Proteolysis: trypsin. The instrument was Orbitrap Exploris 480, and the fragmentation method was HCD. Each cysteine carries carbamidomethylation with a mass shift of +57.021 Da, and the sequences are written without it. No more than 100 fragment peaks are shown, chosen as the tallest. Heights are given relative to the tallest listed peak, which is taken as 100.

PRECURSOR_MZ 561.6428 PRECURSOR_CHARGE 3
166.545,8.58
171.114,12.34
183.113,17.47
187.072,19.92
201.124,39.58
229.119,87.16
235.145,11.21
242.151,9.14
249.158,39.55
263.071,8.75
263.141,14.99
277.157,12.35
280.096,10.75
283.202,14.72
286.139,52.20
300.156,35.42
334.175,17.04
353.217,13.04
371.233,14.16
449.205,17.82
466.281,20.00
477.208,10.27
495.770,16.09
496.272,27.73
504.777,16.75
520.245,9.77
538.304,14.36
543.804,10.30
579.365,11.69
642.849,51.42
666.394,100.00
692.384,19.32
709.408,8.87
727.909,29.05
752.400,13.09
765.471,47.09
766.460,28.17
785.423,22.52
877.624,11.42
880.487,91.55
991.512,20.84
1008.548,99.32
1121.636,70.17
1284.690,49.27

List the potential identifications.
* IDAVYLQDVSLYRK, near certain, 99%

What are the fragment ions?
171.114  AV internal
187.072  DA internal
201.124  a2
229.119  b2
235.145  VY-CO internal
242.151  LQ internal
249.158  YL-CO internal
263.141  VY internal
277.157  YL internal
286.139  DAV internal
300.156  b3
334.175  AVY internal
449.205  DAVY internal
466.281  y3
495.770  y8-H2O++
496.272  y8-NH3++
504.777  y8++
520.245  YLQD internal
579.365  y4
642.849  y10++
666.394  y5
692.384  y11++
727.909  y12++
765.471  y6
785.423  y13++
880.487  y7
991.512  y8-NH3
1008.548  y8
1121.636  y9
1284.690  y10

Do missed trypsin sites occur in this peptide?
The number of missed sites is 1: after R13.